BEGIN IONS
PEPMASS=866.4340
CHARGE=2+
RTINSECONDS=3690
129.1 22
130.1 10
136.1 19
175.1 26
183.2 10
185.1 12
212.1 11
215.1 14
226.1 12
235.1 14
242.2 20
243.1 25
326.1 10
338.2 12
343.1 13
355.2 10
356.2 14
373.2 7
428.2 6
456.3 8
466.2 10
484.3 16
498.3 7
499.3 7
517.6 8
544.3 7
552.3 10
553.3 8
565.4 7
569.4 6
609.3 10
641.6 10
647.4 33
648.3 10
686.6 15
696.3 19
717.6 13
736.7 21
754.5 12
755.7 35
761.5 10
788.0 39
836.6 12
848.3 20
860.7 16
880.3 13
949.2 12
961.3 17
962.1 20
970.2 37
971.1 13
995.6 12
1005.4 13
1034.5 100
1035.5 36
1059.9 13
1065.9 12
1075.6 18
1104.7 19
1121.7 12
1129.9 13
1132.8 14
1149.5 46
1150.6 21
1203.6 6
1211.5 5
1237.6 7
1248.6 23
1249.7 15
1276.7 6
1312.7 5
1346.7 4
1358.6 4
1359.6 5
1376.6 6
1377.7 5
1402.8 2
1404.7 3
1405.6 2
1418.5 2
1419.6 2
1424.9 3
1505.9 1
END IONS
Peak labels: [(552.3, "y6"), (609.3, "y7 +G"), (696.3, "y8 +S"), (880.3, "y10 +AL"), (1034.5, "y12 +PG"), (1149.5, "y13 +D"), (1248.6, "y14 +V"), (1376.6, "y15 +Q"), (243.1, "b2 +EL"), (356.2, "b3 +L"), (484.3, "b4 +Q"), (1237.6, "b13"), (129.1, "y1-H2O"), (1358.6, "y15-H2O"), (1359.6, "y15-NH3"), (226.1, "b2-NH3"), (338.2, "b3-H2O"), (466.2, "b4-H2O"), (565.4, "b5-H2O"), (215.1, "a2"), (456.3, "a4"), (1035.5, "y12 isotope"), (1150.6, "y13 isotope"), (1249.7, "y14 isotope"), (1377.7, "y15 isotope")]
Peptide: ELLQVDPGALSGGSCGTK [confident]
Formula: C72H122N20O27S | Calculated mass: 1730.8509 Da | Mass error: +1.5 ppm | Backbone bonds with an ion: 10 of 17 | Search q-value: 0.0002 | Taxon: Mus musculus | Observed mass: 1730.853 Da | Order taken from the database: E1-L2, P7-G8, A9-L10, S14-K18

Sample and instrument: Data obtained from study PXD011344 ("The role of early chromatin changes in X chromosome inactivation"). The sample analysed here came from Mus musculus. Experimental condition: strain: TX1072 female embryonic stem cell line or derived clone; material: embryonic stem cell nuclear extract; extract: anti-FLAG immunoprecipitation, on-bead digest. Protease used: trypsin. Fragment spectra were generated by HCD and measured on Orbitrap Fusion. Fragment m/z values are accurate only to about 0.5.